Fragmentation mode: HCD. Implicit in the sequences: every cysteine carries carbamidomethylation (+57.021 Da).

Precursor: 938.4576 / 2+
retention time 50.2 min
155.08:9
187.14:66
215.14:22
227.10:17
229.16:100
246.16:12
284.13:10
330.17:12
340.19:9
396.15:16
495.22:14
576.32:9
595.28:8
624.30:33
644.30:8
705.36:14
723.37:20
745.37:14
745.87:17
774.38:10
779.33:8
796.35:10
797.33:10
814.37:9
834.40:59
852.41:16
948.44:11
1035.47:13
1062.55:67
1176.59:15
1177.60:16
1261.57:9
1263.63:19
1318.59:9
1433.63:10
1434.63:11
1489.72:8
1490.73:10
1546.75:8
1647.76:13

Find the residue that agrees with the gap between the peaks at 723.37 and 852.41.
For a gap of 129.04, the match is glutamate (E), with residue mass 129.04.

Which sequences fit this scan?
TLDGPESNPLEVHEEPL
Est. probability: 0.99

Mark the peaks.
y2 +PL at 229.16; y5 +HEE at 624.30; y6 +V at 723.37; y7 +E at 852.41; y9 +PL at 1062.55; y10 +N at 1176.59; y11 +S at 1263.63; y13 +PE at 1489.72; y13(2+) at 745.37; y14 +G at 1546.75; b2 +TL at 215.14; b3 +D at 330.17; b8 at 814.37; b15 at 1647.76; y3-H2O at 340.19; y6-H2O at 705.36; y7-H2O at 834.40; b6-H2O at 595.28; b8-H2O at 796.35; b8-NH3 at 797.33; a2 at 187.14; internal-GP at 155.08; internal-PE at 227.10; internal-GPE at 284.13; internal-HEE at 396.15; internal-EVHE at 495.22; internal-PLEVH at 576.32; y13(2+) iso1 at 745.87; y10 iso1 at 1177.60; y13 iso1 at 1490.73